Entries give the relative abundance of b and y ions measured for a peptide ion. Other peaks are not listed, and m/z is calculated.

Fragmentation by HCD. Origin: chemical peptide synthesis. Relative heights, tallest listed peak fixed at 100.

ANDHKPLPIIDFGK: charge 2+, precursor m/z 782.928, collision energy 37
147.1128 99 y1
204.1343 91 y2
351.2027 100 y3
437.2325 20 b8 2+
438.1732 57 b4
466.2296 51 y4
566.2681 66 b5
579.3137 51 y5
776.4050 32 b7
789.4505 79 y7
999.5873 56 y9
1127.6823 20 y10

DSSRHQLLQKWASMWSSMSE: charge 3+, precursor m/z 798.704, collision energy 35
148.0604 58 y1
235.0925 100 y2
356.1621 11 b6 2+
366.1329 9 y3
412.7041 17 b7 2+
446.1994 9 b4
453.1650 3 y4
469.2462 8 b8 2+
533.2755 11 b9 2+
540.1970 3 y5
583.2583 11 b5
597.3229 7 b10 2+
690.3625 12 b11 2+
711.3169 14 b6
725.8811 10 b12 2+
769.3972 11 b13 2+
824.4009 20 b7
834.9174 24 b14 2+
927.9570 9 b15 2+
937.4850 20 b8
971.4730 9 b16 2+
1014.9891 13 b17 2+
1065.5436 20 b9
1080.5093 4 b18 2+
1193.6385 4 b10

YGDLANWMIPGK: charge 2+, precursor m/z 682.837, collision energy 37
147.1128 14 y1
204.1343 27 y2
221.0921 8 b2
301.1870 100 y3
336.1190 33 b3
414.2711 10 y4
449.2031 1 b4
520.2402 2 b5
545.3116 1 y5
634.2831 1 b6
731.3909 2 y6
820.3624 1 b7
845.4338 2 y7
916.4709 2 y8
951.4029 1 b8

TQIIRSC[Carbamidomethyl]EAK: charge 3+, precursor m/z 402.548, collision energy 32
147.1128 100 y1
218.1499 43 y2
230.1135 38 b2
306.6950 17 b5 2+
347.1925 5 y3
375.6818 14 y6 2+
430.2263 5 b7 2+
432.2238 52 y7 2+
488.7658 96 y8 2+
552.7952 17 y9 2+
594.2552 6 y5
750.3563 8 y6
859.4454 6 b7
863.4404 15 y7

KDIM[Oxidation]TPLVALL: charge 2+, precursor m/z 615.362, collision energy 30
132.1019 9 y1
244.1292 1 b2
245.1860 38 y2
316.2231 4 y3
351.6782 4 b6 2+
357.2133 1 b3
408.2202 10 b7 2+
415.2915 1 y4
457.7544 29 b8 2+
493.2730 31 b9 2+
504.2487 3 b4
549.8150 2 b10 2+
605.2963 6 b5
625.4283 2 y6
702.3491 1 b6
726.4760 1 y7
815.4332 40 b7
914.5016 46 b8
985.5387 100 b9
1098.6228 10 b10

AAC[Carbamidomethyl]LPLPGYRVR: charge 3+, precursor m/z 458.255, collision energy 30
143.0815 6 b2
175.1190 6 y1
303.1122 16 b3
374.2166 30 y6 2+
416.1962 1 b4
430.7587 6 y7 2+
479.2851 100 y8 2+
535.8271 29 y9 2+
615.8424 34 y10 2+
651.3610 5 y11 2+
747.4260 18 y6
860.5101 1 y7
957.5629 4 y8

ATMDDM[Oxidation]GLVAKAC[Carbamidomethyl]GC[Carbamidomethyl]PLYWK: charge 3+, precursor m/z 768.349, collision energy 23
147.1128 8 y1
173.0921 28 b2
333.1921 4 y2
419.1595 8 b4
534.1865 4 b5
641.8072 13 y10 2+
677.3257 25 y11 2+
706.3923 13 y5
726.8600 20 y12 2+
783.4020 3 y13 2+
811.9127 29 y14 2+
885.4304 18 y15 2+
923.4444 10 y7
942.9439 34 y16 2+
950.3958 7 b9
1000.4573 100 y17 2+
1065.9777 72 y18 2+
1083.4750 7 y8
1154.5122 8 y9

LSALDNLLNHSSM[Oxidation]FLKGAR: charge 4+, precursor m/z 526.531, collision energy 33
175.1190 18 y1
201.1234 58 b2
216.1399 2 y4 2+
272.1605 17 b3
303.1775 37 y3
346.2161 4 y6 2+
385.2445 2 b4
419.7338 2 y7 2+
421.8803 3 y11 3+
431.2725 48 y4
459.5750 7 y12 3+
463.2498 8 y8 2+
497.2697 3 y13 3+
506.7658 20 y9 2+
535.2839 27 y14 3+
544.3566 20 y5
573.6263 41 y15 3+
575.2953 49 y10 2+
611.3210 58 y16 3+
614.3144 15 b6
632.3168 80 y11 2+
635.0000 27 y17 3+
664.0107 17 y18 3+
688.8588 86 y12 2+
691.4250 20 y6
745.4008 35 y13 2+
802.4223 47 y14 2+
838.4604 2 y7
859.9358 100 y15 2+
916.4778 29 y16 2+
925.4924 13 y8
1012.5244 23 y9
1149.5834 7 y10
1263.6262 10 y11